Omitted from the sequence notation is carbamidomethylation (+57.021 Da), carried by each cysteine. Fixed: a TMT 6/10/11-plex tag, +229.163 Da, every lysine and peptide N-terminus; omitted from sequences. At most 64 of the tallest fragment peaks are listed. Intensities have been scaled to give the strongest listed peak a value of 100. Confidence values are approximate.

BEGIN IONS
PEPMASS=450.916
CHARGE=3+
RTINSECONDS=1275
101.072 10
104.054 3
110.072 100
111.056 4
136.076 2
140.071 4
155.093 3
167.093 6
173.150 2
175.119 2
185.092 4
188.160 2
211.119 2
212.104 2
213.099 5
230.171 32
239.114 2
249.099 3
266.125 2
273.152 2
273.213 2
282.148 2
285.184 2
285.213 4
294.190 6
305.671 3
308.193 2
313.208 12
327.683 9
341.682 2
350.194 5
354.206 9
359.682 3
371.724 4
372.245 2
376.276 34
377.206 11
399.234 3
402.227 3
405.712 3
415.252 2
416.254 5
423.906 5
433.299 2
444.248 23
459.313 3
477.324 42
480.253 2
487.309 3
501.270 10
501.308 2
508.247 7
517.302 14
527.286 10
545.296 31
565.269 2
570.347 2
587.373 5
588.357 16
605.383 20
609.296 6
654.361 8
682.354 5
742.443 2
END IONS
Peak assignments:
101.072 → Q immonium
104.054 → M immonium
110.072 → H immonium
211.119 → internal TH-28
230.171 → whole tag
239.114 → internal TH
266.125 → internal HQ
294.190 → y3-18(2+)
371.724 → y4(2+)
376.276 → y1
377.206 → b1
444.248 → b2-64
459.313 → y2-18
477.324 → y2
480.253 → a2
508.247 → b2
545.296 → b3-64
587.373 → y3-18
588.357 → y3-17
605.383 → y3
609.296 → b3
682.354 → b4-64
742.443 → y4
Likeliest peptide: M[+15.9949]MTHQTK [98%]
Elemental formula: C51[13C]8H101N13[15N]2O16S2
Monoisotopic mass: 1349.7201 Da
Backbone bonds with an ion: 6 of 6
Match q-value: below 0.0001
Residues whose order the peaks leave open: none

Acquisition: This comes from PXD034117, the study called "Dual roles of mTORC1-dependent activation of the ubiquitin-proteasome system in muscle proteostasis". This sample is of Mus musculus origin. Sample conditions: material: skeletal muscle. The digest was prepared with trypsin. The mass spectrometer used for acquisition was Q Exactive HF.